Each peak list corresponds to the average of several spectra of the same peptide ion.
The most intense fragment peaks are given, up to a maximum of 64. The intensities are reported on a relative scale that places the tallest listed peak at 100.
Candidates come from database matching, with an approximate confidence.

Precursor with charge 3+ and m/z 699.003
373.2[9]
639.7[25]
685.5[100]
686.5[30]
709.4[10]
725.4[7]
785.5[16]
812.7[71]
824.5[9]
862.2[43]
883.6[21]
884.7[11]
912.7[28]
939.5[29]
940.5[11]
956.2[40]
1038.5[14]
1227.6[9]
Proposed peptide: SPSTVDDSGNDHVVPAQLEK 0.90
Chemical formula: C87H139N25O35
Calculated monoisotopic mass: 2093.9865 Da
Residues whose order the peaks leave open: S1-P2, D6-H12, P15-K20
Explained peaks: b(4) = 373.2; y(6) = 685.5; y(6) iso1 = 686.5; y(15) 2+ = 812.7; y(16) 2+ = 862.2; y(8) = 883.6; y(8) iso1 = 884.7; y(17) 2+ = 912.7; y(18) 2+ = 956.2

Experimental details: Sample from Zea mays. Ions fragmented via HCD. Low-resolution MS/MS; allow 0.5 m/z on fragment masses.